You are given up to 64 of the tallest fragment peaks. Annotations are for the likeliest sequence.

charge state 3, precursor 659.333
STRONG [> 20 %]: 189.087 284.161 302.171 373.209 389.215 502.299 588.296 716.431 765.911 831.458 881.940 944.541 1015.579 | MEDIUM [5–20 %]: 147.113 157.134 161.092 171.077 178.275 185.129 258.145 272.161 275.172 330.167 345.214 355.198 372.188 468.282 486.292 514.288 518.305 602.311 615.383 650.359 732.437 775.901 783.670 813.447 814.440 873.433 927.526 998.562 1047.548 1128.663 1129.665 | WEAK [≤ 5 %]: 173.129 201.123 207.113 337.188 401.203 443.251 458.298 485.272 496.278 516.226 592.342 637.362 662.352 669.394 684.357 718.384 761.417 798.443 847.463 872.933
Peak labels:
m/z 147.11: y1
m/z 518.31: y4
m/z 588.30: y15+++
m/z 718.38: y12++
m/z 732.44: y6
m/z 775.90: y13++
m/z 847.46: y7
m/z 872.93: y15-H2O++
m/z 873.43: y15-NH3++
m/z 881.94: y15++
Ranking:
1. [+43.0058]-GIPDDRDGLFDTIQRSK (confidence 35%)
Neutral mass: 1974.977 Da

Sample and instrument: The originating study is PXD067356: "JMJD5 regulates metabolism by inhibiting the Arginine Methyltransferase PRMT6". Organisms in this study: Homo sapiens and Mus musculus. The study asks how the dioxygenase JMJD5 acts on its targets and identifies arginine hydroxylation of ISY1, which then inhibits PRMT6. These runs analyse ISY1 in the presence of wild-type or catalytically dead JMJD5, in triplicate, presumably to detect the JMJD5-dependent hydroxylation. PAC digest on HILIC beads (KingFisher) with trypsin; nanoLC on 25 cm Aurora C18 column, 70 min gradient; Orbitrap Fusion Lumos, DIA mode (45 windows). Experimental condition: genotype: JMJD5 wild type. The digestion used trypsin. Instrument used: Orbitrap Fusion Lumos. Fragmentation used: HCD.